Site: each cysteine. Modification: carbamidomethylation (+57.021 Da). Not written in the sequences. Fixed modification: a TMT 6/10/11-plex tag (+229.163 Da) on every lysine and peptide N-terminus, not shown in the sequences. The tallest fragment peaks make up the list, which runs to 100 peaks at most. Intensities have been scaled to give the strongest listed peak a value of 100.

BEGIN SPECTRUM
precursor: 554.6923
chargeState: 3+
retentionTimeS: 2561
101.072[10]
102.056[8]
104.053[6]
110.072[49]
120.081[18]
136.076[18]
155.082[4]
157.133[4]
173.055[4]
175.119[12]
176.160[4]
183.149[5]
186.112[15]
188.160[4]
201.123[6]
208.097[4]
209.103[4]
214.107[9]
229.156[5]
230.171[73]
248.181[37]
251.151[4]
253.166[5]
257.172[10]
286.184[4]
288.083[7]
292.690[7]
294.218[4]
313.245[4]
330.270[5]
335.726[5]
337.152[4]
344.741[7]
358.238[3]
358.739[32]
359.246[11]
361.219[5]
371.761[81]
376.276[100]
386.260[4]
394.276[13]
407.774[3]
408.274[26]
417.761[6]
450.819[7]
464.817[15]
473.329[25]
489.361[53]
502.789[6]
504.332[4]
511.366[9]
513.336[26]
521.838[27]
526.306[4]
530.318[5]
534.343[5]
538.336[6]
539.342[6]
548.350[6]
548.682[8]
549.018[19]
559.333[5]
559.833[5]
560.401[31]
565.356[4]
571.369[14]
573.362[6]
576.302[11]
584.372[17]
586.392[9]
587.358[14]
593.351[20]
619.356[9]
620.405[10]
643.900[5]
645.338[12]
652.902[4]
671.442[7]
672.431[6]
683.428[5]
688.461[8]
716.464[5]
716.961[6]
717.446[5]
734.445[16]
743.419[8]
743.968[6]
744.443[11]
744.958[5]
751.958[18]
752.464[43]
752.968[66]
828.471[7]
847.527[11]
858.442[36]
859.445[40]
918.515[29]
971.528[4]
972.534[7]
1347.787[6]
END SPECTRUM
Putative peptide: KEVLNMLK 0.99
Molecular formula: C67[13C]12H139N14[15N]3O18S | Theoretical neutral mass: 1661.0518 Da | Error: +1.9 ppm | Intensity explained: 31% | From protein: Golgi apparatus protein 1 (Glg1, Q62638) | Location: 1040-1047 | Species: Rattus norvegicus | Order not shown by the fragments: none
What each peak is:
y1: 376.276
y2: 489.361
y3: 620.405
y4: 734.445
y5: 847.527
b1++: 294.218
b2++: 358.739
b3++: 408.274
b4++: 464.817
b5++: 521.838
b6++: 587.358
b7++: 643.900
y1-NH3: 359.246
parent-NH3+++: 549.018
imm E: 102.056
imm M: 104.053
tag ion: 230.171

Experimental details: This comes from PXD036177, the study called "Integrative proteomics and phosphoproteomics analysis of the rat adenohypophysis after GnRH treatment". Origin (species): Rattus norvegicus. The sample: material: adenohypophysis; multiplexed conditions: negative control and GnRH (gonadorelin) treated. Cleavage enzyme: trypsin. MS2 spectra: HCD, acquired on Q Exactive HF.